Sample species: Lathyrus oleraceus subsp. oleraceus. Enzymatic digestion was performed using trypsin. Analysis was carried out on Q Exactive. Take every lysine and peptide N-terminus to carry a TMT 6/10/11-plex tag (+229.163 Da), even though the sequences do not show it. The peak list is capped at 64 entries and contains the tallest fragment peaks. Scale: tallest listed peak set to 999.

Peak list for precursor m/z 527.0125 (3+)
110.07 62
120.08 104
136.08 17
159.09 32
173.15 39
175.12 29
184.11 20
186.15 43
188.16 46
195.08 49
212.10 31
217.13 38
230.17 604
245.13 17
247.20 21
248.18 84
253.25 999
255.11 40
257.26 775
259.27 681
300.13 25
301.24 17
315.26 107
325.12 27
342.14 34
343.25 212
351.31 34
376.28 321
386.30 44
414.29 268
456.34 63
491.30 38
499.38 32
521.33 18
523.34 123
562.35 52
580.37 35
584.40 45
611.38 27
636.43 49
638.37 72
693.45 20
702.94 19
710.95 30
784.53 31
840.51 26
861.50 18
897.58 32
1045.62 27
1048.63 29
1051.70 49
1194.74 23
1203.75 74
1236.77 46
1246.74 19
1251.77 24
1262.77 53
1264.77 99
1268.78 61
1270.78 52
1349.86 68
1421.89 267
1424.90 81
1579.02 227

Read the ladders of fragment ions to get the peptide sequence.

The precursor sits at m/z 527.0125 with charge 3+, so the neutral mass is 1578.016 Da.

y series, C-terminal end first, starting from the mass of water plus a proton (19.018):
y1 376.28: +357.26 = K(+229.16)
y2 491.30: +115.02 = D
y3 638.37: +147.07 = F
y(n) 1236.77: +598.40 = a gap, not read here
Beyond the last y ion, up to the whole peptide (MH+): 342.25 = L/I with the terminal +229.16

b ladder as read from the N-terminus, with a proton (1.007) as the base:
b1 343.25: +342.24 = L/I with the terminal +229.16
b2 456.34: +113.09 = L/I
b3 584.40: +128.06 = Q
b(n) 1203.75: +619.35 = a gap, not read here
The whole peptide (MH+ - H2O) lies 357.26 above the last b ion, matching K(+229.16)

Across the two ladders, b 584.40 to the complement of y 638.37: 357.26 = K(+229.16)

For the matched peptide, LLQKFDK, the calculated mass is 1578.011 Da. These steps cannot tell L from I.

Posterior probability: 99%
Peak assignments: y1 376.28, y2 491.30, y3 638.37, y5++ 562.35, y6 1236.77, b1 343.25, b2 456.34, b3 584.40, b6 1203.75, a1 315.26, precursor-NH3+++ 521.33, precursor 1579.02, imm F 120.08, cleaved tag 230.17